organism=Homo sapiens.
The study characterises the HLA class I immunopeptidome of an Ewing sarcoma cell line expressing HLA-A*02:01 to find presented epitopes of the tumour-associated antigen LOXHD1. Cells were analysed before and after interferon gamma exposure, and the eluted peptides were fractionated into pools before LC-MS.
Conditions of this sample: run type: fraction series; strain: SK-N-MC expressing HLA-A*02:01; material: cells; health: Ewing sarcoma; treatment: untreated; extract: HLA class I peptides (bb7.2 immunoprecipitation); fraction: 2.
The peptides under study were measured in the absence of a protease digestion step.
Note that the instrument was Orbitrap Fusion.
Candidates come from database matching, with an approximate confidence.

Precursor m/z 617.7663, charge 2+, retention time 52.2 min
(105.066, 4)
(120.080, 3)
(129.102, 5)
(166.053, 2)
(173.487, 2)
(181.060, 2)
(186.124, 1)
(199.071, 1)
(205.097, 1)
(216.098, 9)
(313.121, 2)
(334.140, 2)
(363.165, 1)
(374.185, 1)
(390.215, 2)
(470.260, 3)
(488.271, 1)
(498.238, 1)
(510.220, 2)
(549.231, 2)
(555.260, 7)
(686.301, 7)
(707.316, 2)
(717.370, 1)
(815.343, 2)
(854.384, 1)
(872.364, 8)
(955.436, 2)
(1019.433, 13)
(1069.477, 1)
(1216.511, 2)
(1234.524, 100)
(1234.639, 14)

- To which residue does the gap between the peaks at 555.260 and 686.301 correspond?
  Gap: 131.041 | Match: methionine (M) | Residue mass: 131.040

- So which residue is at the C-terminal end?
  M, that is, methionine.

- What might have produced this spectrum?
  SQFGEMGGKFM(+15.99) (confidence 99%)

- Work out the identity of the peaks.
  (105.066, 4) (none)
(120.080, 3) (imm(F))
(129.102, 5) (none)
(166.053, 2) (y1)
(173.487, 2) (none)
(181.060, 2) (none)
(186.124, 1) (none)
(199.071, 1) (b2-NH3)
(205.097, 1) (none)
(216.098, 9) (b2)
(313.121, 2) (y2)
(334.140, 2) (internal-FGE)
(363.165, 1) (b3)
(374.185, 1) (internal-MGGK)
(390.215, 2) (internal-GGKF)
(470.260, 3) (none)
(488.271, 1) (none)
(498.238, 1) (y4)
(510.220, 2) (y9^2)
(549.231, 2) (b5)
(555.260, 7) (y5)
(686.301, 7) (y6)
(707.316, 2) (none)
(717.370, 1) (none)
(815.343, 2) (y7)
(854.384, 1) (none)
(872.364, 8) (y8)
(955.436, 2) (y9-CH4SO)
(1019.433, 13) (y9)
(1069.477, 1) (b10)
(1216.511, 2) (none)
(1234.524, 100) (p)
(1234.639, 14) (none)